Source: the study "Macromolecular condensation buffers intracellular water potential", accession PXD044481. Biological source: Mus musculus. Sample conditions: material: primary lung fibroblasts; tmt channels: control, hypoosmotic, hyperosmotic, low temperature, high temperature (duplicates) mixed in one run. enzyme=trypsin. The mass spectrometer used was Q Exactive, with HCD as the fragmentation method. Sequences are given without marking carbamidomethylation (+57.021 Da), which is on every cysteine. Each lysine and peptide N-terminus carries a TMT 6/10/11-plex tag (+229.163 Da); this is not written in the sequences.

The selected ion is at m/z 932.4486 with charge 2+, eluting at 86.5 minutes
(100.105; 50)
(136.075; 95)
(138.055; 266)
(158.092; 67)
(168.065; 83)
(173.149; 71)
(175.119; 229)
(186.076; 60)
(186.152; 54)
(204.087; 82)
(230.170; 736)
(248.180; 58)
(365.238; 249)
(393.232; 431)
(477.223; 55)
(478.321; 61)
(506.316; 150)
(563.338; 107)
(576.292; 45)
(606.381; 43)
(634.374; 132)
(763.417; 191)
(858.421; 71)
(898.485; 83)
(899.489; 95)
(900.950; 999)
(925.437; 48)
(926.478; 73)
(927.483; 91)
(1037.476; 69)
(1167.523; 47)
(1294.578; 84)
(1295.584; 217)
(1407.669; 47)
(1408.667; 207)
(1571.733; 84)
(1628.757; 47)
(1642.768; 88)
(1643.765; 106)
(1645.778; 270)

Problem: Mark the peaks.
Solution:
y1: 175.119
y4: 477.223
y5: 576.292
b1: 393.232
b2: 506.316
b3: 563.338
b4: 634.374
b5: 763.417
b6: 926.478
y1-NH3: 158.092
y9-CH4SO: 1037.476
y12-CH4SO: 1294.578
y13-CH4SO: 1407.669
a1: 365.238
a2: 478.321
a4: 606.381
a6: 898.485
immonium Y: 136.075
whole tag: 230.170
a6 iso1: 899.489

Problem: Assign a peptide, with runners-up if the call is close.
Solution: YLGAEYM(+15.99)QSVGNMR
How sure: 0.99
Close rivals: nothing close

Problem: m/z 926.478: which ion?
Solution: The peak at m/z 926.478 comes from b6, that is, the first 6 residues (YLGAEY), charge 1+.